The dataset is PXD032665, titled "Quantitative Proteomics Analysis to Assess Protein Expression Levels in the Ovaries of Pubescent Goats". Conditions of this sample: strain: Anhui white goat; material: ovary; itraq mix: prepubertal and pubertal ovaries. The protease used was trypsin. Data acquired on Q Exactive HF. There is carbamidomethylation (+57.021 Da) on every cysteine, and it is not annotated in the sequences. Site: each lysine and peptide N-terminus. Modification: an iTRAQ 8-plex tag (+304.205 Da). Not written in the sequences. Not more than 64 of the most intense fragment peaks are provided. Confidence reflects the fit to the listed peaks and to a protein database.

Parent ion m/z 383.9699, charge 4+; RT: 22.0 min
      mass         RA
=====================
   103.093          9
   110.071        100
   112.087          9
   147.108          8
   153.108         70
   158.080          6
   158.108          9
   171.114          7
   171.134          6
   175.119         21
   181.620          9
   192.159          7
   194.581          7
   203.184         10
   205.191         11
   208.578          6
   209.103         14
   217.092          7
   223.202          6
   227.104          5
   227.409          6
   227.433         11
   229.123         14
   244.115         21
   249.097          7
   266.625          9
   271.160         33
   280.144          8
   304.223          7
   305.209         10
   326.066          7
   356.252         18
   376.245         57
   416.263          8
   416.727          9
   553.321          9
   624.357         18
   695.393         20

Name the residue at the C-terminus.
The residue is arginine (R).

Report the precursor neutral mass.
Taking the proton mass 1.00728 off the m/z and then multiplying by 4 gives 1531.850 Da.

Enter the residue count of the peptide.
Residues: 11.

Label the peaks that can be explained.
y1 175.12
y3 416.26
y4 553.32
y5 624.36
y6 695.39
y7^2 416.73
b1 376.25
int(HA) 209.10
int(PE) 227.10
Imm-H 110.07
Imm-R-NH3 112.09

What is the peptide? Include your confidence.
AVPEHAAHLQR
Conf.: very high

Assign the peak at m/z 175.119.
The signal at m/z 175.119 is annotated y1: the last residue (R), charge 1+.

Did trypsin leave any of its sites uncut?
Missed cleavages: none.